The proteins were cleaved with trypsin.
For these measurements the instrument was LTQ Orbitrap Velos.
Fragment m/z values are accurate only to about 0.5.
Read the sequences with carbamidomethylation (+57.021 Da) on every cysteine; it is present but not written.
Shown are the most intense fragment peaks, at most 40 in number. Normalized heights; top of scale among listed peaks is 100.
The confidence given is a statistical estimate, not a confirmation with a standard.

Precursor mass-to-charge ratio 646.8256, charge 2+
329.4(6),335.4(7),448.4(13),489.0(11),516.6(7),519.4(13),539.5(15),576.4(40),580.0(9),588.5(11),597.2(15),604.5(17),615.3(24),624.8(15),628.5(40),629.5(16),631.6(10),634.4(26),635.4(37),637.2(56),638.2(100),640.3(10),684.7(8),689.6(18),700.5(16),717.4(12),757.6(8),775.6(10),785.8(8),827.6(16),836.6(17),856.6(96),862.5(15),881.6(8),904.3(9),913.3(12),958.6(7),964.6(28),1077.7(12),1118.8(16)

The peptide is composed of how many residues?
Length: 11 residues.

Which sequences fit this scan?
TNIQM(ox)IGALCR (confidence 0.99)

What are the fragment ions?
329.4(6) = b3+,335.4(7) = y2+,448.4(13) = y3+,489.0(11) = unassigned,516.6(7) = unassigned,519.4(13) = y4+,539.5(15) = y9++,576.4(40) = y5+,580.0(9) = unassigned,588.5(11) = unassigned,597.2(15) = unassigned,604.5(17) = b5+,615.3(24) = unassigned,624.8(15) = unassigned,628.5(40) = unassigned,629.5(16) = unassigned,631.6(10) = unassigned,634.4(26) = unassigned,635.4(37) = unassigned,637.2(56) = unassigned,638.2(100) = p-H2O++,640.3(10) = unassigned,684.7(8) = unassigned,689.6(18) = y6+,700.5(16) = b6-NH3+,717.4(12) = b6+,757.6(8) = b7-NH3+,775.6(10) = unassigned,785.8(8) = unassigned,827.6(16) = b8-H2O+,836.6(17) = y7+,856.6(96) = unassigned,862.5(15) = unassigned,881.6(8) = unassigned,904.3(9) = unassigned,913.3(12) = unassigned,958.6(7) = b9+,964.6(28) = y8+,1077.7(12) = y9+,1118.8(16) = b10+

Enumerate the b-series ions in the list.
b3, b5, b6, b9 and b10.

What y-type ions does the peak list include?
y2, y3, y4, y5, y6, y7, y8 and y9.

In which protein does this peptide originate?
Cullin-associated NEDD8-dissociated protein 1 (CAND1, Q8L5Y6), residues 230 to 240; it is shared, with other genes numbering 4.

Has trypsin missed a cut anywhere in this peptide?
Zero.